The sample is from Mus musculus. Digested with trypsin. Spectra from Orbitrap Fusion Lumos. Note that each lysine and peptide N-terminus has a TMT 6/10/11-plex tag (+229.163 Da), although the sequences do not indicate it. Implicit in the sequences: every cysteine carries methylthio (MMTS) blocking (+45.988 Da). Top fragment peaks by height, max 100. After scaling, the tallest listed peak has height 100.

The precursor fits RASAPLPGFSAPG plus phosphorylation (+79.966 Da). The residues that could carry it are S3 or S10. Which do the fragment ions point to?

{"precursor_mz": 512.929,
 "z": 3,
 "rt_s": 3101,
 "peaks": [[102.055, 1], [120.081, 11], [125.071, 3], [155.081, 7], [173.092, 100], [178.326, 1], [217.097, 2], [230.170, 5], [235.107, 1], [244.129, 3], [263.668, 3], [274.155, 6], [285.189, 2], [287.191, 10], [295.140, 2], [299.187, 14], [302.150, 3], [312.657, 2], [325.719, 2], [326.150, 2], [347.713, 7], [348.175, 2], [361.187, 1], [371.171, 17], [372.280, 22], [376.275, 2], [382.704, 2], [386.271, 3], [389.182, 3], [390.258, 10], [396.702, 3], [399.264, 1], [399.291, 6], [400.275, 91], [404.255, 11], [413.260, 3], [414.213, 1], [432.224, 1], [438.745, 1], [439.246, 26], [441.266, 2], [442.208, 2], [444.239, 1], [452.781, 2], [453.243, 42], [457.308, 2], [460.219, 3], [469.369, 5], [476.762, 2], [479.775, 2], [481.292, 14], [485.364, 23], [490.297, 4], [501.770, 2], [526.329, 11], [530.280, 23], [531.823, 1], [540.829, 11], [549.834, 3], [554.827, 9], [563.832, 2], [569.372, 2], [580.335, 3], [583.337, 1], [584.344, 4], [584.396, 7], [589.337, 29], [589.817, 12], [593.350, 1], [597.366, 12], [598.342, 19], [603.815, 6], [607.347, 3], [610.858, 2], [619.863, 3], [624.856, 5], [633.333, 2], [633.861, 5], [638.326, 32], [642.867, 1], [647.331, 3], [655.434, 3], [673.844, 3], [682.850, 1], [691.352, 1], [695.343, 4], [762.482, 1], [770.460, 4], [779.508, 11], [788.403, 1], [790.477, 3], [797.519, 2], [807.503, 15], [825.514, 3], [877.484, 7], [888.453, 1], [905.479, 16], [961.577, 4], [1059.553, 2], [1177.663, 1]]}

RAS(ph)APLPGFSAPG, with S3 as the site. The modification must be on S3, not on S10, to fit b6(2+) at 453.243, b8(2+) at 530.280 and b6 at 905.479.

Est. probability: 0.99
Fragment assignments: 173.092: y2; 244.129: y3; 386.271: b1; 457.308: b2; 312.657: b3(2+); 695.343: b4; 348.175: b4(2+); 396.702: b5(2+); 905.479: b6; 453.243: b6(2+); 501.770: b7(2+); 1059.553: b8; 530.280: b8(2+); 603.815: b9(2+); 647.331: b10(2+); 682.850: b11(2+); 155.081: y2-18; 460.219: y5-18; 526.329: b3-98; 263.668: b3-98(2+); 597.366: b4-98; 299.187: b4-98(2+); 347.713: b5-98(2+); 807.503: b6-98; 888.453: b6-17; 404.255: b6-98(2+); 444.239: b6-18(2+); 452.781: b7-98(2+); 961.577: b8-98; 481.292: b8-98(2+); 554.827: b9-98(2+); 598.342: b10-98(2+); 638.326: b10-18(2+); 633.861: b11-98(2+); 673.844: b11-18(2+); 877.484: a6; 217.097: int(FS-18); 235.107: int(FS); 302.150: int(PGF); 389.182: int(PGFS); 120.081: imm(F); 230.170: whole tag